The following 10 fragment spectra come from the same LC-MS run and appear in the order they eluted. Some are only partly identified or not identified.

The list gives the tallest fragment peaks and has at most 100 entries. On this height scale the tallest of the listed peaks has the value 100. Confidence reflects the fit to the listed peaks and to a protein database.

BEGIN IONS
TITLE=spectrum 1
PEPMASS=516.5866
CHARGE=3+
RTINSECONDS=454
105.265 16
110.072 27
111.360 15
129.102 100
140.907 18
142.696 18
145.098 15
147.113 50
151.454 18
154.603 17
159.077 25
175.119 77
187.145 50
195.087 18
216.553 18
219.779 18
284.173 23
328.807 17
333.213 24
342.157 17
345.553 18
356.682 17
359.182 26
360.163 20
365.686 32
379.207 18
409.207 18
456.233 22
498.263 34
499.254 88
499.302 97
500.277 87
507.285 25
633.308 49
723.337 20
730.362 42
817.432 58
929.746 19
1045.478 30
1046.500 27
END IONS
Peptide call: TGNTKPMSPPHDHK as its M+1 isotope (95%)
Chemical formula: C65H103N21O21S
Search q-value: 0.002
Fragment assignments: {"imm H": 110.072, "y1-H2O": 129.102, "y1": 147.113, "b2": 159.077, "y2": 284.173, "b7-H2O++": 356.682, "b7++": 365.686, "y7++": 409.207, "y5": 633.308, "y13++": 723.337, "b7": 730.362, "y9": 1045.478}

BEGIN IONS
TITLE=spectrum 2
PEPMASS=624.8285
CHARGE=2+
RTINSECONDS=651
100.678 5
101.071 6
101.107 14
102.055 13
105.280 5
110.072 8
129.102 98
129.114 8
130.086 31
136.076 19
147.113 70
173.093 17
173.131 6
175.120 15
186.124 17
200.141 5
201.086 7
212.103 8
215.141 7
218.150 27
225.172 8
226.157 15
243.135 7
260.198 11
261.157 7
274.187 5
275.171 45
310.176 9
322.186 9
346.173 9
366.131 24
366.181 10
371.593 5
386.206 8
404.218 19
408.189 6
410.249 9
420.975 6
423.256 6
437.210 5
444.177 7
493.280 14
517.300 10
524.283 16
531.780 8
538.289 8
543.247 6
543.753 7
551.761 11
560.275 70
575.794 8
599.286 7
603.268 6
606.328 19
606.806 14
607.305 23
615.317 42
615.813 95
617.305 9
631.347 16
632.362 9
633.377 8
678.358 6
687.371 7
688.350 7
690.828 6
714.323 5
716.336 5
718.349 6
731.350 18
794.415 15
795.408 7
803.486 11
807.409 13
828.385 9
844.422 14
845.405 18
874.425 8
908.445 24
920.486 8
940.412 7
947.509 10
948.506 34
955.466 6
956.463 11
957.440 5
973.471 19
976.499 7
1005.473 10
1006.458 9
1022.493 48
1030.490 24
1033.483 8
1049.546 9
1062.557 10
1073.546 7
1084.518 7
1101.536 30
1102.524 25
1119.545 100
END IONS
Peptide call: KPNNYNLEGAK as its M+1 isotope (99%)
Chemical formula: C54H86N16O18
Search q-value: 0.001
Fragment assignments: {"a1": 101.107, "imm E": 102.055, "y1-H2O": 129.102, "y1-NH3": 130.086, "imm Y": 136.076, "y1": 147.113, "y2-H2O": 200.141, "internal PN": 212.103, "internal LE-CO": 215.141, "y2": 218.150, "b2": 226.157, "internal LE": 243.135, "y3": 275.171, "b3-H2O": 322.186, "b6++": 366.181, "y4-H2O": 386.206, "y4": 404.218, "b4-NH3": 437.210, "y5": 517.300, "y10-NH3++": 551.761, "y10++": 560.275, "b5-H2O": 599.286, "p-H2O++": 615.317, "p-NH3++": 615.813, "b5": 617.305, "y6": 631.347, "b6-NH3": 714.323, "internal PNNYNL": 716.336, "b6": 731.350, "y7": 794.415, "b7": 844.422, "y8": 908.445, "b8-H2O": 955.466, "b8-NH3": 956.463, "b8": 973.471, "y9-NH3": 1005.473, "y9": 1022.493, "b9": 1030.490, "a10": 1073.546, "b10-NH3": 1084.518, "b10": 1101.536, "y10-NH3": 1102.524, "y10": 1119.545}

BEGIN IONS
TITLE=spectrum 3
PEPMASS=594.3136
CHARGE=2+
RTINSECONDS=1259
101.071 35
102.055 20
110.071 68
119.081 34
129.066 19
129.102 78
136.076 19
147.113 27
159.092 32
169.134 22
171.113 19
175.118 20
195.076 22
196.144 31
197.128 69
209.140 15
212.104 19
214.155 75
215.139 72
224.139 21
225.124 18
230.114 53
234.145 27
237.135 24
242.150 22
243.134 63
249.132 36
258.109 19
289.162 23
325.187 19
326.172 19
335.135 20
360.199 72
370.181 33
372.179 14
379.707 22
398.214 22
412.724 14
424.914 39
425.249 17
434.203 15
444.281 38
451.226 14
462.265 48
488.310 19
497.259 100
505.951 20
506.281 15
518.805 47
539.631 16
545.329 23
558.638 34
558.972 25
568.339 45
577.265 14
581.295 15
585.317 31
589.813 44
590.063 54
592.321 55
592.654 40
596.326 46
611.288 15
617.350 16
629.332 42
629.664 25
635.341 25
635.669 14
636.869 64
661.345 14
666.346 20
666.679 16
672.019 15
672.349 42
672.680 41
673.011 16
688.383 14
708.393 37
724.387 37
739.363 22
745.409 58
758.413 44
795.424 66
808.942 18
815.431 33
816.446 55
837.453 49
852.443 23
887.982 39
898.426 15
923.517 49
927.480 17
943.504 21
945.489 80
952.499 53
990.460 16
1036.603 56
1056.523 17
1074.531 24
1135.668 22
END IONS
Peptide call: LEEAGAEVELK (99%)
Chemical formula: C51H86N12O20
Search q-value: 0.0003
Fragment assignments: {"imm E": 102.055, "y1-H2O": 129.102, "y1": 147.113, "a2": 215.139, "b2-H2O": 225.124, "b2": 243.134, "b3": 372.179, "y4": 488.310, "y5": 617.350, "y6": 688.383, "y7": 745.409, "y8": 816.446, "y9-H2O": 927.480, "y9": 945.489, "y10-H2O": 1056.523, "y10": 1074.531}

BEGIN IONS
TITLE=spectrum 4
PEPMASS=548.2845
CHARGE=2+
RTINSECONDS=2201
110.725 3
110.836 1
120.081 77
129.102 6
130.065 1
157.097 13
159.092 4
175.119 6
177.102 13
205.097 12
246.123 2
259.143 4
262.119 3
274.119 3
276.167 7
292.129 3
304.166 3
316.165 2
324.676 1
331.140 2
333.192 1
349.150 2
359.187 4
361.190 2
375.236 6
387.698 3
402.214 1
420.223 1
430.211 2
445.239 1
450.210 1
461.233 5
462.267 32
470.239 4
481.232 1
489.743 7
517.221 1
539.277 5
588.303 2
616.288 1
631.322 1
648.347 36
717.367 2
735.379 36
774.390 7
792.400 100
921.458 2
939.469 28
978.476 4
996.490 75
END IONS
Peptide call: VGFGSWSVTR (99%)
Chemical formula: C50H74N14O14
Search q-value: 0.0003
Fragment assignments: {"imm F": 120.081, "a2": 129.102, "b2": 157.097, "imm W": 159.092, "y1": 175.119, "internal GF-CO": 177.102, "internal GF": 205.097, "internal SW-CO": 246.123, "y2-NH3": 259.143, "internal GFG": 262.119, "internal SW": 274.119, "y2": 276.167, "internal FGS": 292.129, "b3": 304.166, "y5-NH3++": 316.165, "y5++": 324.676, "internal GSW": 331.140, "a4": 333.192, "internal GFGS": 349.150, "y6-H2O++": 359.187, "b4": 361.190, "y3": 375.236, "y7-H2O++": 387.698, "b5-H2O": 430.211, "y4-NH3": 445.239, "y8-H2O++": 461.233, "y4": 462.267, "y8++": 470.239, "y9-H2O++": 489.743, "p-H2O++": 539.277, "b6-H2O": 616.288, "y5-NH3": 631.322, "y5": 648.347, "y6-H2O": 717.367, "y6": 735.379, "y7-H2O": 774.390, "y7": 792.400, "y8": 939.469, "y9-H2O": 978.476, "y9": 996.490}

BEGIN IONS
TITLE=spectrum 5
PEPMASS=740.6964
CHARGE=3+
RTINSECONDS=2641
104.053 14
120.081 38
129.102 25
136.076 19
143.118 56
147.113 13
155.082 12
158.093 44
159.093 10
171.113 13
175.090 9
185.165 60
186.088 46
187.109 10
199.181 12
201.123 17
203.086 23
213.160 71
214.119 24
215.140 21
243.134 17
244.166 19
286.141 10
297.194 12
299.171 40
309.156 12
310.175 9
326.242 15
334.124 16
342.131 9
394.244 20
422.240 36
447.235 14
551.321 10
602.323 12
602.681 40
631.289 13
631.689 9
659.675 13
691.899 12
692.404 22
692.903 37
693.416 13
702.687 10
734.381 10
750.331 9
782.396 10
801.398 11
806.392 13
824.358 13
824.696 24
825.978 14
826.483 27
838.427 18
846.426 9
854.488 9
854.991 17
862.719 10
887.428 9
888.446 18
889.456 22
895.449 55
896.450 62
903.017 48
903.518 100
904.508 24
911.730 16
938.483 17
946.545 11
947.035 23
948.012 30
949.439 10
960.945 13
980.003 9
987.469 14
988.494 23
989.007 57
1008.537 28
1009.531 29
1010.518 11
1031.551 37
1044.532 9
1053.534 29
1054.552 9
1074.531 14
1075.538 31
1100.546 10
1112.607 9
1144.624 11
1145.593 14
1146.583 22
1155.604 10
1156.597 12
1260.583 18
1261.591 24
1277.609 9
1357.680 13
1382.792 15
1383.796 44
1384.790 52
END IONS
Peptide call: NAIFTADESNFIGPFFHYK as its M+2 isotope (85%); alternatively NAIFTADESN(+0.98)FIGPFFHYK as its M+1 isotope (10%)
Deamidation and a 13C precursor both add about 1 Da.
Chemical formula: C106H144N24O29
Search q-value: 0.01
Fragment assignments (best match): {"imm F": 120.081, "y1-H2O": 129.102, "imm Y": 136.076, "y1": 147.113, "a2": 158.093, "b2": 186.088, "b3": 299.171, "y2": 310.175, "y3": 447.235, "y6": 838.427, "y7": 895.449, "y7 13C": 896.450, "b9": 949.439, "y8": 1008.537, "y9": 1155.604}

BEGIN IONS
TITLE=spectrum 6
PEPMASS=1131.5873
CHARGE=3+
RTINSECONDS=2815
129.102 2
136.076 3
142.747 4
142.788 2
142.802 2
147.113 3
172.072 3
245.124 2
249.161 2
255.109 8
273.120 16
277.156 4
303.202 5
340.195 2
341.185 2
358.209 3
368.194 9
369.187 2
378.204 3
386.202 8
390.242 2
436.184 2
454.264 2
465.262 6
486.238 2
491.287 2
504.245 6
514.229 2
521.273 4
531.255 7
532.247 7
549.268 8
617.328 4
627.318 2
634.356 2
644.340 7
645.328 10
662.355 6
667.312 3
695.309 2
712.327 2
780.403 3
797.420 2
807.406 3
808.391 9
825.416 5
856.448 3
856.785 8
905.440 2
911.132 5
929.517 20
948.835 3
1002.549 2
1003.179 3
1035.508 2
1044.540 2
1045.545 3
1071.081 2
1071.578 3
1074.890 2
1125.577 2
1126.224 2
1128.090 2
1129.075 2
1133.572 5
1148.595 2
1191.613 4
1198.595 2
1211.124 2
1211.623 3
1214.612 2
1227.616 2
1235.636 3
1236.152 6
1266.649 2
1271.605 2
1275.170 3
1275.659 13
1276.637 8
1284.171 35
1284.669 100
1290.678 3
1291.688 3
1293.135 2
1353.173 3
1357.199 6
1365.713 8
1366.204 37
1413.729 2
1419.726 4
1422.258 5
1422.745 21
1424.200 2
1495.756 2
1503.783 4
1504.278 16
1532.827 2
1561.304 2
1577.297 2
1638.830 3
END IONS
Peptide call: GNTLYLYPSQNHTGSLLLEVFDGIQRGDGVK as its M+1 isotope (95%)
Chemical formula: C151H235N41O48
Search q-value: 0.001
Fragment assignments: {"y1-H2O": 129.102, "imm Y": 136.076, "y1": 147.113, "b2": 172.072, "a3": 245.124, "internal LY-CO": 249.161, "b3-H2O": 255.109, "b3": 273.120, "internal LY": 277.156, "y3": 303.202, "a4": 358.209, "b4-H2O": 368.194, "internal TLY": 378.204, "b4": 386.202, "internal LYL": 390.242, "y9++": 465.262, "internal TLYL": 491.287, "a5": 521.273, "b5-H2O": 531.255, "b5-NH3": 532.247, "b5": 549.268, "a6": 634.356, "b6-H2O": 644.340, "b6-NH3": 645.328, "b6": 662.355, "a7": 797.420, "b7-H2O": 807.406, "b7-NH3": 808.391, "b7": 825.416, "b8-NH3": 905.440, "y9": 929.517, "y19++": 1002.549, "y10": 1044.540, "y10 13C": 1045.545, "y20++": 1071.081, "y20++ 13C": 1071.578, "p-NH3+++": 1125.577, "y21++": 1128.090, "y11": 1191.613, "y23++": 1235.636, "y24-H2O++": 1275.170, "y24-NH3++": 1275.659, "y24++": 1284.171, "y24++ 13C": 1284.669, "y12": 1290.678, "y12 13C": 1291.688, "y25-NH3++": 1357.199, "y25++": 1365.713, "y25++ 13C": 1366.204, "y26-NH3++": 1413.729, "y13": 1419.726, "y26++": 1422.258, "y27++": 1503.783, "y27++ 13C": 1504.278, "y14": 1532.827}

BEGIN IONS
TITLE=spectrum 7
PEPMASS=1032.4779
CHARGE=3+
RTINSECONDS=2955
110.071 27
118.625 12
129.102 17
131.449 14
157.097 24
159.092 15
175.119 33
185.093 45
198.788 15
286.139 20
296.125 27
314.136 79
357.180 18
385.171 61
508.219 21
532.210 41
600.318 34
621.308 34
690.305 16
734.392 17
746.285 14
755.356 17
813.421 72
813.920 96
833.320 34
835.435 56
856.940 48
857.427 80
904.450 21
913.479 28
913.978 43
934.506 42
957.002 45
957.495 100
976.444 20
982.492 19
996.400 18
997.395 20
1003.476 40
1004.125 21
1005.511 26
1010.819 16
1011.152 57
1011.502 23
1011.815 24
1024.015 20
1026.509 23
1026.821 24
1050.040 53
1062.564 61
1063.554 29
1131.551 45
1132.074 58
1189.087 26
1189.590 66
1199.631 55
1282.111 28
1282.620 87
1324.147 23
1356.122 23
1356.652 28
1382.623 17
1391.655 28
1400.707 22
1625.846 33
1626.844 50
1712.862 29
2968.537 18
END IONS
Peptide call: unassigned

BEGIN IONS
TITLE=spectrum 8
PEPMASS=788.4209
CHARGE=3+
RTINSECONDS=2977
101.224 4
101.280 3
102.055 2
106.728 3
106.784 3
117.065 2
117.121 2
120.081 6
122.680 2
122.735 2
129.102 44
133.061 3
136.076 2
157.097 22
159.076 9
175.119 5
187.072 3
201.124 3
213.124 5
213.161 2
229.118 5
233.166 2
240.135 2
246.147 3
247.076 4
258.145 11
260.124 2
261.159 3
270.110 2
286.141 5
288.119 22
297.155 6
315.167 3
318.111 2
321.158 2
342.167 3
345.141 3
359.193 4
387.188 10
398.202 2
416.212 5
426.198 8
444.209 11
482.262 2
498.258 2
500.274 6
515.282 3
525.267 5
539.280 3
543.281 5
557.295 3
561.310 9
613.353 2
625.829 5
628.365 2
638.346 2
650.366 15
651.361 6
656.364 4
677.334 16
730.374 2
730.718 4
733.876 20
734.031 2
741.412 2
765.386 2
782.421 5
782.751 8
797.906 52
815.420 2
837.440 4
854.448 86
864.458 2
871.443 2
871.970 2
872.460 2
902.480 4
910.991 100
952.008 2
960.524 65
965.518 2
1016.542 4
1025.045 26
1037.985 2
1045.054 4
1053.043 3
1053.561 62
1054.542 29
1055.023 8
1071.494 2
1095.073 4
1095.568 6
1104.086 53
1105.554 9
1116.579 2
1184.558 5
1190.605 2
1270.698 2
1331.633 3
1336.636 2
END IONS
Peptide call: GVTGEVLLQLCESRLDNVVYR (90%)
Fragment assignments: {"imm E": 102.055, "a2": 129.102, "imm Y": 136.076, "b2": 157.097, "internal TG": 159.076, "y1": 175.119, "internal GE": 187.072, "internal VT": 201.124, "internal VL": 213.161, "internal EV": 229.118, "b3-H2O": 240.135, "b3": 258.145, "internal TGE-H2O": 270.110, "internal GEV": 286.141, "internal TGE": 288.119, "b4-H2O": 297.155, "b4": 315.167, "y2-NH3": 321.158, "internal VTGE": 387.188, "a5": 416.212, "b5-H2O": 426.198, "b5": 444.209, "a6": 515.282, "b6-H2O": 525.267, "b6": 543.281, "y9++": 561.310, "y10++": 625.829, "a7": 628.365, "b7-H2O": 638.346, "y5": 650.366, "b7": 656.364, "y11++": 677.334, "y12++": 733.876, "y6": 765.386, "p-H2O+++": 782.421, "p-NH3+++": 782.751, "y13++": 797.906, "y14++": 854.448, "y15-NH3++": 902.480, "y15++": 910.991, "y16-NH3++": 952.008, "y16++": 960.524, "y17-NH3++": 1016.542, "y17++": 1025.045, "y18++": 1053.561, "b20++": 1095.073, "b20++ 13C": 1095.568, "y19++": 1104.086, "y11-NH3": 1336.636}

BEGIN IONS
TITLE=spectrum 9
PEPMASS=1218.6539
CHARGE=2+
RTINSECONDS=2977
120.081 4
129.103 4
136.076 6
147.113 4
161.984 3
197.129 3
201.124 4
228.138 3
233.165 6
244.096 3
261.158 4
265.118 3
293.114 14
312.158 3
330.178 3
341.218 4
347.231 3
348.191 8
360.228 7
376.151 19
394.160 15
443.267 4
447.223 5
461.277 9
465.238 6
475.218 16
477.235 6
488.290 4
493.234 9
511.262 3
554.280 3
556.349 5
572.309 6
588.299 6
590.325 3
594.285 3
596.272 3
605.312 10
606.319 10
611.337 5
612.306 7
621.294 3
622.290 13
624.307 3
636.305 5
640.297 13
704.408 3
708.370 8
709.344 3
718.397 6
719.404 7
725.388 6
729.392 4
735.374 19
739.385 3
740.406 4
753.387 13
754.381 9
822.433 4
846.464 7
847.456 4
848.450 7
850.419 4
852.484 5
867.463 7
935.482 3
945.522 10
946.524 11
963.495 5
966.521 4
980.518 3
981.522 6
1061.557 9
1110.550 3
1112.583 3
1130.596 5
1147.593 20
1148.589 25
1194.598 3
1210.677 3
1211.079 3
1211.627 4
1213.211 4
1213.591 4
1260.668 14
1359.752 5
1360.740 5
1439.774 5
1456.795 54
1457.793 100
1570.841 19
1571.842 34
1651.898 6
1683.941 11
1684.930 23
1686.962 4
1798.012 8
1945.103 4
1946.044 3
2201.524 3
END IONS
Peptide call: YETVFILNPVLSDVQIEETVK (99%)
Chemical formula: C112H178N24O36
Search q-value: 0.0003
Fragment assignments: {"imm F": 120.081, "y1-H2O": 129.103, "imm Y": 136.076, "y1": 147.113, "internal PV": 197.129, "internal TV": 201.124, "internal LN": 228.138, "a2": 265.118, "b2": 293.114, "internal ILN": 341.218, "y3": 347.231, "internal TVF": 348.191, "internal VFI": 360.228, "b3-H2O": 376.151, "b3": 394.160, "internal TVFI": 461.277, "a4": 465.238, "b4-H2O": 475.218, "internal ETVF": 477.235, "internal FILN": 488.290, "b4": 493.234, "y5-NH3": 588.299, "y5": 605.312, "a5": 612.306, "b5-H2O": 622.290, "b5": 640.297, "y6": 718.397, "a6": 725.388, "b6-H2O": 735.374, "b6": 753.387, "y7": 846.464, "b7-H2O": 848.450, "y8": 945.522, "y8 13C": 946.524, "b8-NH3": 963.495, "b8": 980.518, "y10": 1147.593, "y10 13C": 1148.589, "y11": 1260.668, "y12": 1359.752, "y13-NH3": 1439.774, "y13": 1456.795, "y14": 1570.841, "y14 13C": 1571.842, "y15": 1683.941}

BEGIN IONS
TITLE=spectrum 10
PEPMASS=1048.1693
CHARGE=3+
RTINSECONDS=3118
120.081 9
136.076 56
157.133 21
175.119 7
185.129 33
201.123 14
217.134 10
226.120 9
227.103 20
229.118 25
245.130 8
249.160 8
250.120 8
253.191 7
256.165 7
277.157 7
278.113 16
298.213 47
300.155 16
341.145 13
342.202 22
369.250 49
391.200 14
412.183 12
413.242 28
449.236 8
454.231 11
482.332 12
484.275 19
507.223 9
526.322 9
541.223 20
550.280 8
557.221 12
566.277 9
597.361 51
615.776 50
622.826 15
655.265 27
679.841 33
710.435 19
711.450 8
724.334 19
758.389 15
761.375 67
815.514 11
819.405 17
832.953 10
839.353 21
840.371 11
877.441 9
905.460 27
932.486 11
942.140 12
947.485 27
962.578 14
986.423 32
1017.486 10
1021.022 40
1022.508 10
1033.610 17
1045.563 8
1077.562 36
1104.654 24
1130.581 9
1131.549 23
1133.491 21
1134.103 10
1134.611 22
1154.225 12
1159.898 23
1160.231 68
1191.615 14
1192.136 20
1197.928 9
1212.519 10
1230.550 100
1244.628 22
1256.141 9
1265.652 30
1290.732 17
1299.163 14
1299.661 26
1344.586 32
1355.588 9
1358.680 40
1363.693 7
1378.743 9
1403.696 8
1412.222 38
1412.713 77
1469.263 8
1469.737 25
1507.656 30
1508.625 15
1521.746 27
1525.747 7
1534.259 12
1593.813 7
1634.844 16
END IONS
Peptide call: DLIMERFPELNYIYNPFFDC[+71.0371]TNTSK as its M+1 isotope (90%)
Fragment assignments: {"imm F": 120.081, "imm Y": 136.076, "a2": 201.123, "b2": 229.118, "b3": 342.202, "internal LNY": 391.200, "y4": 449.236, "internal PELN": 454.231, "internal PFFD": 507.223, "y5": 550.280, "b9++": 566.277, "y10++": 615.776, "b10++": 622.826, "b11++": 679.841, "y6": 724.334, "b6": 758.389, "b12++": 761.375, "y7": 839.353, "b7": 905.460, "y8": 986.423, "b9": 1131.549, "y9": 1133.491, "y10-H2O": 1212.519, "y10": 1230.550, "b10": 1244.628, "y11": 1344.586, "b11": 1358.680, "y12": 1507.656, "b12": 1521.746, "b13": 1634.844}

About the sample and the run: Species listed for the study: Cellulophaga lytica and Pseudosulfitobacter pseudonitzschiae. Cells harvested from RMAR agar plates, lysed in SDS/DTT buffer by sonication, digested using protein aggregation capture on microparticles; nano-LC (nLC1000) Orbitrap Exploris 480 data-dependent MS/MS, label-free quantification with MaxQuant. Conditions of this sample: material: cells from agar colonies; medium: RMAR agar (1.2% agar). Proteins were cut into peptides with trypsin. Instrument: Orbitrap Exploris 480; fragmentation: HCD.